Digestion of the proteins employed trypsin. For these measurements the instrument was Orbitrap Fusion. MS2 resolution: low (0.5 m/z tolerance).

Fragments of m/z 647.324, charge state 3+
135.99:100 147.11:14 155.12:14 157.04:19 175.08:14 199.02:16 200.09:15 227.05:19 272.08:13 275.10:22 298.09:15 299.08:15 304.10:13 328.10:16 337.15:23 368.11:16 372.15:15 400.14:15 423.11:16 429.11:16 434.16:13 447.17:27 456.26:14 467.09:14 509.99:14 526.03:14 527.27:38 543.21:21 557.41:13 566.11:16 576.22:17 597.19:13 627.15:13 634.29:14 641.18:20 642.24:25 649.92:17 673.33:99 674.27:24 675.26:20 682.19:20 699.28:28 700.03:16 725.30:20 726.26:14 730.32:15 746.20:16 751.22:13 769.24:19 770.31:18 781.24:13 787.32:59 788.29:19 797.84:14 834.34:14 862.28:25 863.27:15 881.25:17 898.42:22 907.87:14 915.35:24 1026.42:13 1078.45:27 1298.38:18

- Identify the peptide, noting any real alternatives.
  GPQIM[Oxidation]VGYYQNPEATKK
Confidence: firm, 99%

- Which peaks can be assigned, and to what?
  135.99 (immonium Y); 147.11 (y1); 155.12 (b2); 275.10 (y2); 337.15 (y6^2); 368.11 (a4); 447.17 (y4); 543.21 (b5); 576.22 (y5); 634.29 (b11^2); 642.24 (b6); 649.92 (y11^2); 673.33 (y6); 674.27 (y6 13C); 682.19 (b7-NH3); 699.28 (b7 or y12^2); 787.32 (y7); 788.29 (y7 13C); 862.28 (b8); 863.27 (b8 13C); 915.35 (y8); 1078.45 (y9)

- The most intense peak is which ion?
  m/z 135.99 is assigned as immonium Y, that is, the immonium ion of tyrosine.